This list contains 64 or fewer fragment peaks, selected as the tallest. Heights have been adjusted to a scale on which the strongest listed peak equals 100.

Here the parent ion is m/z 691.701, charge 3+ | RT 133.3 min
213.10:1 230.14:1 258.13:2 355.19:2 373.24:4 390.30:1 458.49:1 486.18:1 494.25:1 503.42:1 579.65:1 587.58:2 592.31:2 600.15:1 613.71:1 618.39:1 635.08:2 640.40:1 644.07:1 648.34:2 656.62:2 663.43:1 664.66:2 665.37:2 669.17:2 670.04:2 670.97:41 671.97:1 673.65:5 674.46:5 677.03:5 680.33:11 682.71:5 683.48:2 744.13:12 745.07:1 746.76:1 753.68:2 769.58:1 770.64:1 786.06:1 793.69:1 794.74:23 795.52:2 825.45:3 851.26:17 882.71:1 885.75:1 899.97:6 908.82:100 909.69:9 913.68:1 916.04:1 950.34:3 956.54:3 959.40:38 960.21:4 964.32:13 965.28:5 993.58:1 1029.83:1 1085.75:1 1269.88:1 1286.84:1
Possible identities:
  (+57.02)-VTDLTTVQEYLLHEVQK: fairly confident, 85%
Mods: carbamidomethylation on the N-terminus
Theoretical neutral mass: 2072.0790 Da
Explained intensity: 55%
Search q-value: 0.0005
Protein's organism: Bacillus subtilis
Neutral mass: 2072.081 Da
Labelled peaks:
908.82: y15^2
959.40: y16^2
794.74: y13^2
851.26: y14^2
964.32: b16^2
744.13: y12^2
373.24: b3

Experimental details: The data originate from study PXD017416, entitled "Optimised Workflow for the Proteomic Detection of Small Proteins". Species sampled: Bacillus subtilis subsp. subtilis str. 168. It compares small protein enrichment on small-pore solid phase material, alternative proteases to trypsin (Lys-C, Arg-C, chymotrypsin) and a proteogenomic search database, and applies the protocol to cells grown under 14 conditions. Sample details: strain: 168 trp+; material: cells; extract: trypsin digest; method: LTQ Orbitrap Elite, CID. Peptides were produced with trypsin as the protease. Precursors were fragmented using CID. Expect fragment mass errors of up to 0.5 m/z.